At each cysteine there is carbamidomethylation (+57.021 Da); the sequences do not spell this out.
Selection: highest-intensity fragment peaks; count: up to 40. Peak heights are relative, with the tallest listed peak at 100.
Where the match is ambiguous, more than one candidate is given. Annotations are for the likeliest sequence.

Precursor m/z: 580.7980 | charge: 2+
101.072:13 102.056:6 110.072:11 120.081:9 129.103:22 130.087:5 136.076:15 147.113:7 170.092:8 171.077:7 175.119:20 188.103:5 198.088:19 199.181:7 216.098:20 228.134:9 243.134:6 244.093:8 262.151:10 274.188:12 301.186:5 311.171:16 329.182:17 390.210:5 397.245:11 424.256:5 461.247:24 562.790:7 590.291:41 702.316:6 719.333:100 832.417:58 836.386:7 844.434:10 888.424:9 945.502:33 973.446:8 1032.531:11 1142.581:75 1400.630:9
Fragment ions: a1 = 101.072 | imm E = 102.056 | y1 = 175.119 | a2 = 188.103 | b2-H2O = 198.088 | b2 = 216.098 | int(IE) = 243.134 | y2 = 262.151 | a3 = 301.186 | b3-H2O = 311.171 | b3 = 329.182 | y3 = 390.210 | b4-H2O = 424.256 | y4 = 461.247 | y5 = 590.291 | y6 = 719.333 | y7 = 832.417 | y8 = 945.502 | y9 = 1032.531
Candidate peptides:
#1 QSLIEEAQSR (99%)
Modified residues: none; Mass error: -1.6 ppm; Cleavages seen: 9 of 9; Protein match: Uncharacterized protein (Tb08.28A12.300, Q57WK2); Residues: 168-177; Species: Trypanosoma brucei; Neutral mass: 1159.581 Da

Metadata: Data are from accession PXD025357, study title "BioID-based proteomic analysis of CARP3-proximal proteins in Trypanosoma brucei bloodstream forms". Organism of origin: Trypanosoma brucei. Sample details: material: cells; time: bloodstream form. The protease used was trypsin. The measurements were made on Q Exactive. Fragment m/z values are singly charged equivalents where a charge could be assigned, and as recorded otherwise.